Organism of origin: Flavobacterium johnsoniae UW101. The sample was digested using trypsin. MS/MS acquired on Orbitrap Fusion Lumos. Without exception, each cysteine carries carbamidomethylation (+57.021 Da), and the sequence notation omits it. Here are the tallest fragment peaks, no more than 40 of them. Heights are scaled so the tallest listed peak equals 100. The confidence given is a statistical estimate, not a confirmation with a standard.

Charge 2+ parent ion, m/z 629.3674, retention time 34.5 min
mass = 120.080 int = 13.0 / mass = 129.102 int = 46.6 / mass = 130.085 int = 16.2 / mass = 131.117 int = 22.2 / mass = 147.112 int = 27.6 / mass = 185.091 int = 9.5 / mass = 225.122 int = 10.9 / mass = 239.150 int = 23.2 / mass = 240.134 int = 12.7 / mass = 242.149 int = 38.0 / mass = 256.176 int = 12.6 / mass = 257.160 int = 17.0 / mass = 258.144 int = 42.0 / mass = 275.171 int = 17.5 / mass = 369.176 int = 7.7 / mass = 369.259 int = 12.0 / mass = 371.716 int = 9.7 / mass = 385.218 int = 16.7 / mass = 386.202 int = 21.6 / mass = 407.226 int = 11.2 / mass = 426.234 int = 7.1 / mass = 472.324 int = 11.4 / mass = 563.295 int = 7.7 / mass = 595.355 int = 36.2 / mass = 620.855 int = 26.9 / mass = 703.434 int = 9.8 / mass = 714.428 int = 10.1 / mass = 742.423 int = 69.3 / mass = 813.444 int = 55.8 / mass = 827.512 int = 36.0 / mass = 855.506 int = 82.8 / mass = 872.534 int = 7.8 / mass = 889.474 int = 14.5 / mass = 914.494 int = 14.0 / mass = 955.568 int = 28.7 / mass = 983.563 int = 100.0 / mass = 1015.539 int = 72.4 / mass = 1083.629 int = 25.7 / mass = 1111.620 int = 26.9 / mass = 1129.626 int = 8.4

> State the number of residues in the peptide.
The peptide is 10 residues long.

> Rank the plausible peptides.
VRLPEFLQQK
Match probability: 0.99

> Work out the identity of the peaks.
- 147.112: y1
- 275.171: y2
- 889.474: y7
- 256.176: b2
- 369.259: b3
- 595.355: b5
- 742.423: b6
- 371.716: b6 2+
- 855.506: b7
- 983.563: b8
- 1111.620: b9
- 129.102: y1-H2O
- 130.085: y1-NH3
- 257.160: y2-H2O
- 258.144: y2-NH3
- 385.218: y3-H2O
- 386.202: y3-NH3
- 239.150: b2-NH3
- 714.428: a6
- 827.512: a7
- 955.568: a8
- 1083.629: a9
- 620.855: precursor-NH3 2+
- 120.080: Imm-F
Likely interfering peptide: LQTTPEDIIAR, 2+, precursor 628.84. Ions: b2 242.149, y4 472.324, y7 813.444, y8 914.494, y9 1015.539